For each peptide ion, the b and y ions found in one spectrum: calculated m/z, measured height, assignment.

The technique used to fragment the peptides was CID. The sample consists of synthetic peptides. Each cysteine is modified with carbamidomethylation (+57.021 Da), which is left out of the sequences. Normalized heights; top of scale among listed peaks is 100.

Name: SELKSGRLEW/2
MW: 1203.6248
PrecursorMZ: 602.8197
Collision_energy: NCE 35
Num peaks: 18
205.0972 4 y1
217.0819 14 b2
330.1660 6 b3
379.7114 2 b7++
436.2534 1 b8++
438.2403 18 y7++
458.2609 3 b4
494.7823 100 y8++
500.7747 27 b9++
545.2930 7 b5
559.3036 3 y9++
660.3464 19 y5
747.3784 99 y6
758.4155 3 b7
871.4996 6 b8
875.4734 24 y7
988.5574 8 y8
1000.5422 7 b9

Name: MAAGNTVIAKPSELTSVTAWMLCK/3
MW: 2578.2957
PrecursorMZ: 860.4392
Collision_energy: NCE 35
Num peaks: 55
274.1220 2 b3
307.1435 18 y2
331.1435 2 b4
369.1773 2 y5++
404.6959 1 y6++
420.2275 16 y3
445.1864 2 b5
504.7539 1 y8++
527.7893 1 b11++
546.2341 5 b6
551.2680 44 y4
571.3054 2 b12++
598.7938 1 y10++
635.8267 3 b13++
645.3025 9 b7
655.3358 2 y11++
692.3687 7 b14++
719.8571 2 y12++
737.3473 75 y5
742.8925 10 b15++
758.3865 10 b8
763.3731 6 y13++
786.4085 7 b16++
808.3844 49 y6
811.8995 18 y14++
829.4236 16 b9
835.9427 11 b17++
875.9470 21 y15++
886.4666 21 b18++
909.4321 100 y7
911.4655 41 y16++
921.9851 11 b19++
957.5186 18 b10
968.0076 61 y17++
1008.5005 58 y8
1015.0248 17 b20++
1017.5417 35 y18++
1054.5714 16 b11
1068.0656 17 y19++
1080.5450 19 b21++
1095.5326 34 y9
1125.0870 5 y20++
1137.0870 41 b22++
1141.6034 3 b12
1153.5978 15 y21++
1189.1163 42 y22++
1196.5802 21 y10
1217.1024 31 b23++
1224.6349 13 y23++
1270.6460 3 b13
1309.6643 4 y11
1383.7301 3 b14
1484.7777 2 b15
1525.7389 1 y13
1622.7916 2 y14

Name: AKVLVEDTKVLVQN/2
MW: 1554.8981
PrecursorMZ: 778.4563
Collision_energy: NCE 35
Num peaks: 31
261.1194 9 y2
299.2078 5 b3
360.1878 14 y3
412.2918 10 b4
428.7424 5 b8++
473.2718 6 y4
511.3603 24 b5
523.2798 3 y9++
542.3240 5 b10++
572.3402 4 y5
572.8140 3 y10++
598.8661 4 b11++
629.3561 2 y11++
640.4028 14 b6
648.4003 13 b12++
678.8903 4 y12++
700.4352 10 y6
712.4296 100 b13++
742.9377 8 y13++
755.4298 30 b7
801.4828 23 y7
856.4775 8 b8
916.5098 19 y8
984.5724 15 b9
1045.5524 40 y9
1083.6409 23 b10
1144.6208 21 y10
1196.7249 49 b11
1257.7048 17 y11
1295.7933 63 b12
1356.7733 11 y12

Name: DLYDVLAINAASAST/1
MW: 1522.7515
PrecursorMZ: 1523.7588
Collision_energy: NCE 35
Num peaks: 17
606.2770 3 b5
621.2839 5 y7
719.3610 5 b6
734.3679 9 y8
790.3981 37 b7
805.4050 7 y9
903.4822 87 b8
918.4891 8 y10
1017.5251 25 b9
1088.5623 88 b10
1132.5845 6 y12
1159.5994 100 b11
1246.6313 39 b12
1295.6478 3 y13
1317.6685 77 b13
1404.7006 84 b14
1408.7318 2 y14

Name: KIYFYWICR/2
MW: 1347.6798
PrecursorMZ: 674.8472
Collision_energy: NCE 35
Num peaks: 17
242.1863 4 b2
335.1496 8 y2
405.2496 5 b3
448.2337 15 y3
472.7260 1 y6++
507.7760 2 b7++
552.3181 11 b4
554.2577 2 y7++
634.3130 45 y4
715.3813 14 b5
797.3763 48 y5
901.4607 8 b6
944.4447 46 y6
1014.5447 7 b7
1107.5081 100 y7
1174.5754 4 b8
1220.5922 39 y8

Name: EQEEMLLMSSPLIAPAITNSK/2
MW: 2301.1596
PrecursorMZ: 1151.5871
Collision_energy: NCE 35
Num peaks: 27
348.1878 2 y3
449.2354 12 y4
562.3195 5 y5
647.2341 1 b5
730.4094 77 y7
760.3182 5 b6
801.4465 100 y8
828.4737 1 y16++
873.4022 16 b7
914.5306 14 y9
1004.4427 29 b8
1027.6146 1 y10
1091.4747 20 b9
1124.6674 95 y11
1178.5068 12 b10
1211.6995 43 y12
1298.7314 50 y13
1388.6436 5 b12
1429.7720 32 y14
1501.7277 40 b13
1542.8560 15 y15
1572.7648 35 b14
1655.9401 4 y16
1740.8546 2 b16
1786.9806 1 y17
1853.9387 9 b17
1954.9865 3 b18

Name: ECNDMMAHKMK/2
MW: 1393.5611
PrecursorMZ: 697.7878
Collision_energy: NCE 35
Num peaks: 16
278.1533 25 y2
406.2483 33 y3
438.7162 17 y7++
543.3072 42 y4
553.2512 17 y9++
559.2148 17 b9++
614.3443 58 y5
624.7350 83 b10++
633.2665 100 y10++
745.3848 42 y6
876.4252 100 y7
989.3274 33 b8
991.4522 25 y8
1105.4951 33 y9
1117.4224 33 b9
1248.4629 25 b10

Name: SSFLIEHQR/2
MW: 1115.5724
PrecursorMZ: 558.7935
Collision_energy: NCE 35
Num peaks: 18
175.0713 4 b2
285.1432 2 y4++
303.1775 21 y2
322.1397 28 b3
341.6852 7 y5++
398.2272 20 y6++
407.7083 10 b7++
435.2238 29 b4
440.2365 47 y3
471.7376 65 b8++
515.2775 12 y8++
548.3079 9 b5
569.2791 91 y4
677.3505 4 b6
682.3631 100 y5
795.4471 37 y6
814.4094 16 b7
942.5156 16 y7